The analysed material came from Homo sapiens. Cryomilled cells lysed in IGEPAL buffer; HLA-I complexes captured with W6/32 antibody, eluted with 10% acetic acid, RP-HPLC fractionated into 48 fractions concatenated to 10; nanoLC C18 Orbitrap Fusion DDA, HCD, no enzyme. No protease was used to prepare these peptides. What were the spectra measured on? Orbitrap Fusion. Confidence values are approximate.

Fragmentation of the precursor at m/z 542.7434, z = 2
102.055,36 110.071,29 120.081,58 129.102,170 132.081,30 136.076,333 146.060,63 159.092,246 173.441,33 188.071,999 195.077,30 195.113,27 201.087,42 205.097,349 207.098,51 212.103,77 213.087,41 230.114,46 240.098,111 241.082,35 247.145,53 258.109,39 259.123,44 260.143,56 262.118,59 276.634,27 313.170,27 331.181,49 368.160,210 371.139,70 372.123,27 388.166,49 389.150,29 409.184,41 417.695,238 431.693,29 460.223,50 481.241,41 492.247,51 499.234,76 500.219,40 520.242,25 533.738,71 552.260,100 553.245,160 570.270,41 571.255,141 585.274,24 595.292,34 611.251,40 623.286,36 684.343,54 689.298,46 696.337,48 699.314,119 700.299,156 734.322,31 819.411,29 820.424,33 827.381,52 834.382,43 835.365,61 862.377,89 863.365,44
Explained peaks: y1 205.097 | imm Y 136.076 | imm W 159.092 | y2 368.160 | b6-NH3 700.299 | b5-NH3 571.255 | b6-H2O 699.314 | b2-H2O 240.098 | b7-H2O 862.377 | b4-H2O 499.234 | precursor-H2O++ 533.738 | b3-H2O 371.139 | int(MK) 260.143 | y6 827.381 | int(KAEY) 492.247 | int(EMKA) 460.223 | int(MKA) 331.181 | y5 696.337 | a2 230.114 | b4++ 259.123 | b7-NH3 863.365 | int(AE) 201.087 | b5-H2O 570.270 | b4-NH3 500.219 | b2 258.109 | imm E 102.055 | b2-NH3 241.082 | b7-H2O++ 431.693 | b3 389.150 | b3-NH3 372.123
Possible identities:
1) QEMKAEYW [very strong, 99%]
Chemical formula: C49H69N11O15S
Calculated monoisotopic mass: 1083.4695 Da
Share of listed intensity explained: 49%
From protein: Ras-related protein Rab-34 (RAB34, Q9BZG1)
Residues: 188-195
Protein's organism: Homo sapiens